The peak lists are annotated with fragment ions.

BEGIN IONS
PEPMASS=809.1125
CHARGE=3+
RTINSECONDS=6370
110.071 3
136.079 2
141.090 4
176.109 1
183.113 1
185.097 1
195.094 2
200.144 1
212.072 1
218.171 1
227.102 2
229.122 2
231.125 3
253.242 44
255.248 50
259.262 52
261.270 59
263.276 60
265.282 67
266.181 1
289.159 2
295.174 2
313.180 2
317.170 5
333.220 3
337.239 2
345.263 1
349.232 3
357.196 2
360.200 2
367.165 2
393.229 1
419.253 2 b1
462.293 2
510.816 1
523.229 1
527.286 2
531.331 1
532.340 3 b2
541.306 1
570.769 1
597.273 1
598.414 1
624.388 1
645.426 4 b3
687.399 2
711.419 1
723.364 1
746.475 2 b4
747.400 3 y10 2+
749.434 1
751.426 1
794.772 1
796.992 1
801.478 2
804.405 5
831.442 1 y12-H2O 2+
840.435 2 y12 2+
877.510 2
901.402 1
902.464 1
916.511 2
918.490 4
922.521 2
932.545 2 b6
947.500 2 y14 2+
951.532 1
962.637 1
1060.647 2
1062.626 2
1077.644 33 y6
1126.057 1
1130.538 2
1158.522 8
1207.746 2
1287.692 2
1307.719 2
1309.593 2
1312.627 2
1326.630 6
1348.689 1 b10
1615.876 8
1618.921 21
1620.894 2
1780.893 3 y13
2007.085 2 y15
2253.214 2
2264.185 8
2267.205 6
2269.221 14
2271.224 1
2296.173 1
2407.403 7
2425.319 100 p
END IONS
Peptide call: (tmtpro)-NLLTGETEADPEMIK(tmtpro)R
Estimated confidence: good
Modifications: a TMTpro tag on the N-terminus and a TMTpro tag on K15; Formula: C92[13C]14H179N23[15N]4O34S; Theoretical neutral mass: 2424.3180 Da; Mass error: -0.9 ppm; Explained intensity: 23%; Backbone bonds with an ion: 6 of 15; Residues the ladder does not order: G5-E6, T7-D10, P11-R16

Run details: The sample under study is from Cricetulus griseus. Recorded for this sample: run type: fraction series; strain: CHO-K1 GS; material: cells; extract: tryptic peptides, high pH reversed-phase fraction; fraction: fraction 3. Peptides were produced with trypsin as the protease. The instrument was timsTOF Pro.